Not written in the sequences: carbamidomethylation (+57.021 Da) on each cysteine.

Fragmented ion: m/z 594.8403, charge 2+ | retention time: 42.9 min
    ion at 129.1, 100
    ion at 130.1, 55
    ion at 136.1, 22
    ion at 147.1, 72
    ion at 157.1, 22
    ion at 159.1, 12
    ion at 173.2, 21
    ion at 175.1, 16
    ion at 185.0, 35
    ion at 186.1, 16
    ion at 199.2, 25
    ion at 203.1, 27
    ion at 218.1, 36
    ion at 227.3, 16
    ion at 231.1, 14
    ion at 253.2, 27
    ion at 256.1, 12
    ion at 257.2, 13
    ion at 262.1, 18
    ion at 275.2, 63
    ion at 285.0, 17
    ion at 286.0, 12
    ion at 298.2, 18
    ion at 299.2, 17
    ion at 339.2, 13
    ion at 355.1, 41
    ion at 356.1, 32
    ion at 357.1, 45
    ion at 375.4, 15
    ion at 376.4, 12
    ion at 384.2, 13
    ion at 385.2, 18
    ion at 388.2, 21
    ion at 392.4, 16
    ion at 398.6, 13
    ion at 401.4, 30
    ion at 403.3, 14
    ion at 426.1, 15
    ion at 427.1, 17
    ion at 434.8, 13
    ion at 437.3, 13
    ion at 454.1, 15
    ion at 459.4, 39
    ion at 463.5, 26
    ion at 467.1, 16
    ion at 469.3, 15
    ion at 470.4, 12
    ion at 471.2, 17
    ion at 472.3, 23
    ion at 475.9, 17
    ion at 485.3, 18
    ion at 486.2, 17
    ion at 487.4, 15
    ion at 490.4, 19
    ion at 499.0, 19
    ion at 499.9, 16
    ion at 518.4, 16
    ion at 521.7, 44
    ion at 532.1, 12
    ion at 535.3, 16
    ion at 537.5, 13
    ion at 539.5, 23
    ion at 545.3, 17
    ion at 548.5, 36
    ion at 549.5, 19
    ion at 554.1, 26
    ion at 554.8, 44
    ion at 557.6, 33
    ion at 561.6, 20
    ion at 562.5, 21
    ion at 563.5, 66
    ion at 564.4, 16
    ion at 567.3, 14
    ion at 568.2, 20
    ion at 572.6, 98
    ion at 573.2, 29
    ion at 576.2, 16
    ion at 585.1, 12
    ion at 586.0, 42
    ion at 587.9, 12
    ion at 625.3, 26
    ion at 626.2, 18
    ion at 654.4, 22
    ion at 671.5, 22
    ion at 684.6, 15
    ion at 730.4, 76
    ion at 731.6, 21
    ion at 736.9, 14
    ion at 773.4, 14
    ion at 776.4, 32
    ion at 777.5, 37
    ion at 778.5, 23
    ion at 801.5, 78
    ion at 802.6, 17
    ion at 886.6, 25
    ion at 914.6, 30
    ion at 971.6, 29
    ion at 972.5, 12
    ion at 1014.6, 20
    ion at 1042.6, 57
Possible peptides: {"IRTFPDAIGAK": "almost certain, 99%"}
PTMs: none; Monoisotopic mass: 1187.6663 Da; Error: -0.2 ppm; Intensity explained: 31%; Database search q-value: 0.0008; Precursor neutral mass: 1187.666 Da; Residues whose order the peaks leave open: I1-F4, P5-D6
Annotated peaks:
m/z 129.1: y1-H2O+
m/z 147.1: y1+
m/z 218.1: y2+
m/z 253.2: b2-NH3+
m/z 257.2: y3-H2O+
m/z 275.2: y3+
m/z 388.2: y4+
m/z 459.4: y5+
m/z 518.4: b4+
m/z 586.0: p-H2O++
m/z 654.4: y7-NH3+
m/z 671.5: y7+
m/z 730.4: b6+
m/z 731.6: b6+ 13C
m/z 801.5: b7+
m/z 802.6: b7+ 13C
m/z 914.6: b8+
m/z 971.6: b9+
m/z 972.5: b9+ 13C
m/z 1042.6: b10+

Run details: Species listed for the study: Rhizobium sp. Leaf68 and Sphingomonas sp. Leaf257. Proteins were subjected to digestion with trypsin. Fragmentation was carried out by HCD, with Orbitrap Fusion as the instrument. MS2 resolution: low (0.5 m/z tolerance).